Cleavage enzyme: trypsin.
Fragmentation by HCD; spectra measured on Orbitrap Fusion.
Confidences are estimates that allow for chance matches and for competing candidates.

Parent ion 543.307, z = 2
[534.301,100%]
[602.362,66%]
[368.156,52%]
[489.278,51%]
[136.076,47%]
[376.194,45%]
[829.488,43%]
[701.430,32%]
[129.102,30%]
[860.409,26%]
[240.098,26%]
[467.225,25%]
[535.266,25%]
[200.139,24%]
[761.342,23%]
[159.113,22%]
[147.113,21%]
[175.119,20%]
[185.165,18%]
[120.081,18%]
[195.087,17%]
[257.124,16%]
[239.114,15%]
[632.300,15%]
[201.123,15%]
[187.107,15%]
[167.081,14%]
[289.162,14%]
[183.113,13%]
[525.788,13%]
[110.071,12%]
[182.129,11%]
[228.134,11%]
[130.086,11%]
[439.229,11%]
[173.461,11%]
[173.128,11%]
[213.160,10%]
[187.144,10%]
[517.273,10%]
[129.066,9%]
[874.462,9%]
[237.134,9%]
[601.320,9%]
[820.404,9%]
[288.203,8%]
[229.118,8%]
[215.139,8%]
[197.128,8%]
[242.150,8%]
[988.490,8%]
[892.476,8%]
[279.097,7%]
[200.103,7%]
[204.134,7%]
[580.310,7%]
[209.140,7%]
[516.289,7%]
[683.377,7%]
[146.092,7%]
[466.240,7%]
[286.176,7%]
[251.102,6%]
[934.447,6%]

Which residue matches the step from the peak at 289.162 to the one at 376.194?
A residue mass of 87.032, that of serine (S), matches the observed gap of 87.032.

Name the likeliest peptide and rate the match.
QQQVLLSGGR (99%)

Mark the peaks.
175.12 → y1
289.16 → y3
376.19 → y4
489.28 → y5
602.36 → y6
701.43 → y7
829.49 → y8
257.12 → b2
239.11 → b2-H2O
240.10 → b2-NH3
368.16 → b3-NH3
466.24 → b4-H2O
467.23 → b4-NH3
580.31 → b5-NH3
534.30 → prec-H2O(2+)
173.13 → int. LS-CO
183.11 → int. LS-H2O
185.17 → int. VL-CO
200.14 → int. QV-CO
201.12 → int. LS
213.16 → int. VL
228.13 → int. QV

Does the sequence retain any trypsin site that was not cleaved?
It has none.

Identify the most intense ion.
m/z 534.301 is labelled prec-H2O(2+), which refers to the whole peptide after loss of water.